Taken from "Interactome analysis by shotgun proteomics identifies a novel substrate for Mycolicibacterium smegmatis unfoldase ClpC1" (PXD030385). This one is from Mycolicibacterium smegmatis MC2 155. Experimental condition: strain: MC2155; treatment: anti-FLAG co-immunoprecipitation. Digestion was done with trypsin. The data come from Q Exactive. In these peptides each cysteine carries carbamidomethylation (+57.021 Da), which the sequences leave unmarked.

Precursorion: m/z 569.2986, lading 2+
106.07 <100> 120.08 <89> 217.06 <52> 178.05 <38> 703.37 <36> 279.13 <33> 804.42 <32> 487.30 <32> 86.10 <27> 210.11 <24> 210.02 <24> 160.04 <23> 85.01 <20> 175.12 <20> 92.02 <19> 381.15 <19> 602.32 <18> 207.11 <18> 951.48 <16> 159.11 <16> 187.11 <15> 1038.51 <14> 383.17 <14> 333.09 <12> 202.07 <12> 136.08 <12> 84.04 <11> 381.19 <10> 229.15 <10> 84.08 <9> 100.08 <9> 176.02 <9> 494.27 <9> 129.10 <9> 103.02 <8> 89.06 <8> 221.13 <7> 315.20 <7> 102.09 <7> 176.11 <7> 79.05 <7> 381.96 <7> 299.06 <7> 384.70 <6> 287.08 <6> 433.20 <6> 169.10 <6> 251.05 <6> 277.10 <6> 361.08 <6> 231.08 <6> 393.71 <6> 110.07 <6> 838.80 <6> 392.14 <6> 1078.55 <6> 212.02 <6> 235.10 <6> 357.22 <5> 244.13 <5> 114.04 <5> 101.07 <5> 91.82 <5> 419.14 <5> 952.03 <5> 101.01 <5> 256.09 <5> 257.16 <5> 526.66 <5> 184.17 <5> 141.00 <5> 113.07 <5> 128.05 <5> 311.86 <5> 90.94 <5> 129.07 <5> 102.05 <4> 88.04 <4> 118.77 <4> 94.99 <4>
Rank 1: VSFTTDGGVVR
Confidence: 0.99
Mods: none; Mass error: +0.1 ppm; Matched intensity: 28%; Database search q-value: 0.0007; From protein: Oligopeptide/dipeptide ABC transporter, ATPase subunit (MSMEI_0624, I7F683); Organism: Mycolicibacterium smegmatis
Fragment annotation: {"immonium F": 120.08, "y7": 703.37, "y8": 804.42, "y5": 487.30, "y1": 175.12, "y6": 602.32, "y9": 951.48, "a2": 159.11, "b2": 187.11, "y10": 1038.51, "b2-H2O": 169.10, "y2-NH3": 257.16, "immonium D": 88.04}